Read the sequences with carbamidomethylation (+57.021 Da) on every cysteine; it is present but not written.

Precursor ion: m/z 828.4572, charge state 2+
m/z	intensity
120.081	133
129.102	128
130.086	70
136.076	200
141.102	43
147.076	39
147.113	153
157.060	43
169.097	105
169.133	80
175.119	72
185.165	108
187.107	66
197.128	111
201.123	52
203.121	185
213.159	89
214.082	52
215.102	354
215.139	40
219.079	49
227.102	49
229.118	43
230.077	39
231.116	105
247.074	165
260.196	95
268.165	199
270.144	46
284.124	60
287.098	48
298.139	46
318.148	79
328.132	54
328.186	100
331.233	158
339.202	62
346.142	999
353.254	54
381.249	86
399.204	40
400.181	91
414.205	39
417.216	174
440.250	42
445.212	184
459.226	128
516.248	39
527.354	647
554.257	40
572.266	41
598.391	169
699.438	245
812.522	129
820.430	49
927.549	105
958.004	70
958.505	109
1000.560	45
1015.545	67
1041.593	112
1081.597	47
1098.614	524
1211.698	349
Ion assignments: [(147.11, "y1+ +K"), (260.20, "y2+ +I"), (331.23, "y3+ +A"), (527.35, "y5+ +PV"), (598.39, "y6+ +A"), (699.44, "y7+ +T"), (812.52, "y8+ +I"), (927.55, "y9+ +D"), (1041.59, "y10+ +N"), (1098.61, "y11+ +G"), (1211.70, "y12+ +L"), (215.10, "b2+ +VD"), (346.14, "b3+ +M"), (445.21, "b4+ +V"), (129.10, "y1-H2O+"), (130.09, "y1-NH3+"), (1081.60, "y11-NH3+"), (328.13, "b3-H2O+"), (187.11, "a2+"), (318.15, "a3+"), (417.22, "a4+"), (141.10, "AP-CO internal"), (169.10, "AP internal"), (169.13, "PV-CO internal"), (185.17, "VL-CO internal"), (197.13, "PV internal"), (201.12, "DI-CO internal"), (203.12, "MV-CO internal"), (213.16, "VL internal"), (215.14, "IT internal"), (219.08, "DM-CO internal"), (229.12, "DI internal"), (230.08, "ND internal"), (231.12, "MV internal"), (247.07, "DM internal"), (268.17, "APV internal"), (270.14, "TAP internal"), (287.10, "GND internal"), (339.20, "APVA internal"), (381.25, "PVAI internal"), (400.18, "LGND internal"), (459.23, "DMVL internal")]
Call: VDMVLGNDITAPVAIK (confidence 99%)
Mods: none
Molecular formula: C73H126N18O23S
Precursor mass error: +2.1 ppm

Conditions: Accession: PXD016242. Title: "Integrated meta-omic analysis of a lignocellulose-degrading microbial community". Recorded for this sample: organism: SEM1b microbial consortium (Ruminiclostridium thermocellum, Coprothermobacter proteolyticus, Methanothermobacter thermautotrophicus and others); material: cells from culture; medium: spruce cellulose medium; time: 13 h. Proteolysis was carried out with trypsin. Mass spectrometer Q Exactive, fragmentation HCD.